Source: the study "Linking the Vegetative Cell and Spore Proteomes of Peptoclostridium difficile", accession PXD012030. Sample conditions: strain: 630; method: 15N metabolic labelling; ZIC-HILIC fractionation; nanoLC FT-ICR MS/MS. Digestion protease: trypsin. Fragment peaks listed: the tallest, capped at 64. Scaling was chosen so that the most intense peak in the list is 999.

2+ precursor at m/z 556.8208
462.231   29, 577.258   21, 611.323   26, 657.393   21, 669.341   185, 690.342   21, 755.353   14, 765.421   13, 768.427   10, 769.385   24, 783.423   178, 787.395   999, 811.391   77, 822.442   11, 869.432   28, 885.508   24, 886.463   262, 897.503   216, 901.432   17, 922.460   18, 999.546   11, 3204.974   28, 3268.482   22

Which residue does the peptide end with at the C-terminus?
That is arginine (R).

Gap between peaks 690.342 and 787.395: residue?
The distance between the peaks is 97.053, which fits the residue mass of proline (P), 97.053.

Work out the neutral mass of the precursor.
1111.627 Da = 2 × (m/z − 1.00728).

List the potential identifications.
ILVPIDGTER
Probability correct: 0.99

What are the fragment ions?
462.231 (y4); 577.258 (y5); 690.342 (y6); 787.395 (y7); 886.463 (y8); 999.546 (y9); 769.385 (y7-H2O); 869.432 (y8-NH3)

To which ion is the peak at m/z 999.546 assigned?
Peak m/z 999.546 -> y9: the last 9 residues (LVPIDGTER), charge 1+.

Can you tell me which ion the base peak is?
The signal at m/z 787.395 is annotated y7: the last 7 residues (PIDGTER), charge 1+.